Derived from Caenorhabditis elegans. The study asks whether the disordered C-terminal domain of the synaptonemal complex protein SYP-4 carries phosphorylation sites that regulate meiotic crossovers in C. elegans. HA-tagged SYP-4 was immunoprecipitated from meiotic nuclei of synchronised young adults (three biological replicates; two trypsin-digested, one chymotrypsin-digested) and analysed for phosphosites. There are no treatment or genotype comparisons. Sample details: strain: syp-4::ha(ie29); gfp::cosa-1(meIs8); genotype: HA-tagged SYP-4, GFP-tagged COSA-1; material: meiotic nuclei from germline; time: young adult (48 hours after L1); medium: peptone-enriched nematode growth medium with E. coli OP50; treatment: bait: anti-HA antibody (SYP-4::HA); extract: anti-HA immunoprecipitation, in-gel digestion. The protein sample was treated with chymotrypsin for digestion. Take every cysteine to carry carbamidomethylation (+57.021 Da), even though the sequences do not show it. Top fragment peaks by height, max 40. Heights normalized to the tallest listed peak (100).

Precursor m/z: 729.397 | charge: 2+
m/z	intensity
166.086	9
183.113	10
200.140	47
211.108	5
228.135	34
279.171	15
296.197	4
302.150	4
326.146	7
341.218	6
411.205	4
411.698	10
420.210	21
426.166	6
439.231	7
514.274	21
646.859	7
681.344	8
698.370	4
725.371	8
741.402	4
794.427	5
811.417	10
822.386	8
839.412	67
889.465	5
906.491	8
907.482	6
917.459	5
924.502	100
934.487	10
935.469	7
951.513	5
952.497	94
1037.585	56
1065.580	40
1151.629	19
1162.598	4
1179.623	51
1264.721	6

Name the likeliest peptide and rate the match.
GTAQRPNNIINLF, 99%

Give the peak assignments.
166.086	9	y1
183.113	10	n/a
200.140	47	internal NI-28
211.108	5	n/a
228.135	34	internal NI
279.171	15	y2
296.197	4	n/a
302.150	4	n/a
326.146	7	internal PNN
341.218	6	internal NII
411.205	4	b8-18^2
411.698	10	b8-17^2
420.210	21	b8^2
426.166	6	n/a
439.231	7	internal PNNI
514.274	21	b5
646.859	7	b12^2
681.344	8	n/a
698.370	4	n/a
725.371	8	b7
741.402	4	n/a
794.427	5	n/a
811.417	10	a8
822.386	8	b8-17
839.412	67	b8
889.465	5	n/a
906.491	8	n/a
907.482	6	n/a
917.459	5	n/a
924.502	100	a9
934.487	10	b9-18
935.469	7	b9-17
951.513	5	n/a
952.497	94	b9
1037.585	56	a10
1065.580	40	b10
1151.629	19	a11
1162.598	4	b11-17
1179.623	51	b11
1264.721	6	n/a

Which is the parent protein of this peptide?
DUF3598 domain-containing protein (C05D2.8, O45136), residues 117 to 129.

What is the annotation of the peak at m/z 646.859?
For m/z 646.859, the assignment is b12^2: the first 12 residues (GTAQRPNNIINL), charge 2+.